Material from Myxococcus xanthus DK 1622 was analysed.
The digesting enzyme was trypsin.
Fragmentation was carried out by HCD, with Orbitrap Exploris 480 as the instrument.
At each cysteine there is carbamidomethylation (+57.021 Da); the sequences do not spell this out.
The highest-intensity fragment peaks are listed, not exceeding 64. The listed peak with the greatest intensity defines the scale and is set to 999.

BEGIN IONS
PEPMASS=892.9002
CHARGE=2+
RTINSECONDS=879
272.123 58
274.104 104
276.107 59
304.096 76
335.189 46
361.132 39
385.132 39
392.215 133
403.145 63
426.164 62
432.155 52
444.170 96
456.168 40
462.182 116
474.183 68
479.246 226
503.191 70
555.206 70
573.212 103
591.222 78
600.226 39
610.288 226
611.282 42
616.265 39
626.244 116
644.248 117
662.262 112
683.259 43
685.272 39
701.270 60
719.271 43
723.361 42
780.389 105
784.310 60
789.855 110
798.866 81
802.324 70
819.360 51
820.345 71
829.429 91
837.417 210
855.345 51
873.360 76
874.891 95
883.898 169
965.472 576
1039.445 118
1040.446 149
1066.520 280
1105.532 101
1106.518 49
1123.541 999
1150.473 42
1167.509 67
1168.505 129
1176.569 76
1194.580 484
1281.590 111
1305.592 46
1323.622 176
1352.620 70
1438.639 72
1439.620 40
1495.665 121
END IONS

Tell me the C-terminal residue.
The residue is lysine (K).

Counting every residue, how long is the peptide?
Residues: 20.

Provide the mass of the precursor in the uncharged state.
1783.786 Da, where the mass equals 2 times (m/z − 1.00728).

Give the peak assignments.
| m/z | ion |
|---|---|
| 272.123 | b3-18 |
| 274.104 | internal TGD |
| 335.189 | y3 |
| 392.215 | y4 |
| 403.145 | internal TGDE |
| 444.170 | b5-18 |
| 462.182 | b5 |
| 479.246 | y5 |
| 573.212 | b6-18 |
| 591.222 | b6 |
| 610.288 | y6 |
| 644.248 | b7-18 |
| 662.262 | b7 |
| 701.270 | b8-18 |
| 723.361 | y7 |
| 780.389 | y8 |
| 789.855 | y18-18^2 |
| 798.866 | y18^2 |
| 802.324 | b9-18 |
| 820.345 | b9 |
| 837.417 | y9 |
| 873.360 | b10-18 |
| 883.898 | precursor-18^2 |
| 965.472 | y11 |
| 1066.520 | y12 |
| 1105.532 | y13-18 |
| 1106.518 | y13-17 |
| 1123.541 | y13 |
| 1176.569 | y14-18 |
| 1194.580 | y14 |
| 1305.592 | y15-18 |
| 1323.622 | y15 |
| 1438.639 | y16 |
| 1495.665 | y17 |

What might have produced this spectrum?
#1 TSTGDEAGTAGGGIMSGSTK (99%)

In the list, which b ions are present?
b5, b6, b7 and b9.

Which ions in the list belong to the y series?
y3, y4, y5, y6, y7, y8, y9, y11, y12, y13, y14, y15, y16, y17 and y18.

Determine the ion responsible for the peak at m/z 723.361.
The ion observed at m/z 723.361 is y7. It represents the last 7 residues (IMSGSTK), charge 1+.

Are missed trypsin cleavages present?
None present.